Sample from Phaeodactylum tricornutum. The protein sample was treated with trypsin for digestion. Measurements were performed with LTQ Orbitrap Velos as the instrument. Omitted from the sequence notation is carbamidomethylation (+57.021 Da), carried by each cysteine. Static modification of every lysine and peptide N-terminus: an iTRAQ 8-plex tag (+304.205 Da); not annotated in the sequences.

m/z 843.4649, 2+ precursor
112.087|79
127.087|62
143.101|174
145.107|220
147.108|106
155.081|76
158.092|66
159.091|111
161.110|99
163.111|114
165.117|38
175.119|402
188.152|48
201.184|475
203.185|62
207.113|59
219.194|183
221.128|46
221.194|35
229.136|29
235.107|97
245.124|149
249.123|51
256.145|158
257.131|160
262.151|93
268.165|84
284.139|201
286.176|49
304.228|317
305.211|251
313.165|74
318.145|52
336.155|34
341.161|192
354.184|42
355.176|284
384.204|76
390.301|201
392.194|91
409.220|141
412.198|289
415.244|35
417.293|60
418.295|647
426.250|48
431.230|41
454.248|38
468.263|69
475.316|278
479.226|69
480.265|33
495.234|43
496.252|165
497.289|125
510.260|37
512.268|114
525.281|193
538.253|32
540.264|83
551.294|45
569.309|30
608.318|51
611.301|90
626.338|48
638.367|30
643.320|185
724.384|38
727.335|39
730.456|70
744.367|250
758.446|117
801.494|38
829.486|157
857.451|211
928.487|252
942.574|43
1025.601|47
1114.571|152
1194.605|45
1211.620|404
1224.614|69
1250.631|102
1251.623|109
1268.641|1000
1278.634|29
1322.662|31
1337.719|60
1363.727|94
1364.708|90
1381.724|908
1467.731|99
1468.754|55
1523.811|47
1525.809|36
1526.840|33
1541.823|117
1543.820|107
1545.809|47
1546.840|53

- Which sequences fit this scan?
  1. LGPWALTFSFSR (99%)

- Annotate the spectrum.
  175.119 (y1); 262.151 (y2); 409.220 (y3); 496.252 (y4); 643.320 (y5); 744.367 (y6); 857.451 (y7); 928.487 (y8); 1114.571 (y9); 1211.620 (y10); 1268.641 (y11); 418.295 (b1); 475.316 (b2); 758.446 (b4); 829.486 (b5); 942.574 (b6); 158.092 (y1-NH3); 245.124 (y2-NH3); 392.194 (y3-NH3); 479.226 (y4-NH3); 727.335 (y6-NH3); 1250.631 (y11-H2O); 1251.623 (y11-NH3); 1025.601 (b7-H2O); 390.301 (a1); 730.456 (a4); 801.494 (a5); 127.087 (GP-CO internal); 155.081 (GP internal); 207.113 (FS-CO internal); 221.128 (TF-CO internal); 235.107 (FS internal); 249.123 (TF internal); 256.145 (PW-CO internal); 268.165 (ALT-H2O internal); 284.139 (PW internal); 286.176 (ALT internal); 318.145 (TFS-H2O internal); 336.155 (TFS internal); 341.161 (GPW internal); 355.176 (PWA internal); 412.198 (GPWA internal); 468.263 (PWAL internal); 569.309 (PWALT internal); 112.087 (imm. R-NH3); 159.091 (imm. W); 305.211 (cleaved tag)